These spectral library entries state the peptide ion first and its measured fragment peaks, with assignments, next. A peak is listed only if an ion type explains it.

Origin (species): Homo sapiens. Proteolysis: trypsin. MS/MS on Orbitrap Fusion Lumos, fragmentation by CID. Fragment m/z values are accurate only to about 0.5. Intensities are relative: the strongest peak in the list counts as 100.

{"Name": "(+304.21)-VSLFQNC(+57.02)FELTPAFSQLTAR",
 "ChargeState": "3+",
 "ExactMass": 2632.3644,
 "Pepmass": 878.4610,
 "mass_to_charge": [1644.0, 1153.7, 1144.2, 1091.7, 1014.6, 991.6, 990.6, 861.5, 822.5, 813.5, 772.0, 751.6, 715.4, 675.5, 604.5, 495.8, 460.4, 404.4],
 "i": [8, 7, 5, 21, 5, 78, 100, 10, 65, 15, 19, 7, 21, 14, 6, 10, 5, 12],
 "assignment": ["b11", "b7", "b17^2", "y10", "b15-H2O^2", "y9 M+1", "y9", "b5-H2O", "y7", "b11-H2O^2", "b10^2", "b4", "b9^2", "y6", "b3", "y9^2", "y4", "b1"]}
Estimated confidence: 99%

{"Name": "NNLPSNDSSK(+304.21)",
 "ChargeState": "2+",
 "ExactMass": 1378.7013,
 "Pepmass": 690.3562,
 "mass_to_charge": [1039.6, 1038.6, 1021.6, 1020.6, 941.6, 929.4, 854.5, 842.4, 755.4, 740.5, 681.3, 640.3, 633.4, 626.5, 625.5, 576.4, 538.4, 519.9, 510.8, 451.4, 342.3, 325.2, 229.1, 212.2],
 "i": [18, 100, 2, 2, 3, 1, 3, 1, 3, 6, 3, 2, 2, 2, 8, 23, 6, 65, 3, 6, 24, 3, 7, 2],
 "assignment": ["y7 M+1", "y7", "y7-NH3", "y7-H2O", "y6", "b9", "y5", "b8", "b7", "y4", "precursor-H2O^2", "b6", "y9^2", "y3 M+1", "y3", "y8^2", "y2", "y7^2", "y7-H2O^2", "y1", "b3", "b3-NH3", "b2", "b2-NH3"]}
Estimated confidence: 99%